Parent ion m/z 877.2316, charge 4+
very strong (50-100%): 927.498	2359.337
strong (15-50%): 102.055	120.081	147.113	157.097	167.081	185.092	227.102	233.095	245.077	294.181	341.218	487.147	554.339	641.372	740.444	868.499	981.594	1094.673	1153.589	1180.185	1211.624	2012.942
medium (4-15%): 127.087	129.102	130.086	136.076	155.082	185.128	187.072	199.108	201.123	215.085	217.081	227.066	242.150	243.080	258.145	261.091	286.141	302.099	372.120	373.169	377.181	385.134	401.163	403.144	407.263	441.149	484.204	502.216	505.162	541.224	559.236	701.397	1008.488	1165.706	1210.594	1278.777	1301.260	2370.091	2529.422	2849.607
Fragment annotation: 147.113: y1+ +K, 341.218: y3+ +PP, 554.339: y5+ +GR, 641.372: y6+ +S, 740.444: y7+ +V, 868.499: y8+ +Q, 981.594: y9+ +L, 1094.673: y10+ +L, 1165.706: y11+ +A, 1278.777: y12+ +L, 2359.337: y22+, 1180.185: y22++, 2529.422: y24+ +GI, 157.097: b2+ +VG, 286.141: b3+ +E, 401.163: b4+ +D, 502.216: b5+ +T, 559.236: b6+ +G, 1008.488: b20++, 130.086: y1-NH3+, 484.204: b5-H2O+, 541.224: b6-H2O+, 129.102: a2+, 258.145: a3+, 373.169: a4+, 185.128: LA internal, 187.072: GE internal, 201.123: VT internal, 217.081: DT internal, 227.066: ED-H2O internal, 242.150: LQ internal, 245.077: ED internal, 302.099: GED internal, 377.181: TFAG internal, 403.144: GEDT internal, 102.055: Imm-E, 120.081: Imm-F
Best hit: VGEDTGVTFAGIPLGHEFTSLVLALLQVSGRPPK
Certainty: very high, 99%
Next best: n/a
Matched intensity: 61%
Bond coverage: 18 of 33
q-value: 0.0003
Source protein: NADH dehydrogenase (ahpF, P42974)
Species: Bacillus subtilis
Residues the ladder does not order: V1-G2, V7-A10, G11-I12, P13-S20, L21-V22, G30-R31

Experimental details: Organism of origin: Bacillus subtilis subsp. subtilis str. 168. Recorded for this sample: strain: 168. The protease used was trypsin. The spectra were recorded on Q Exactive.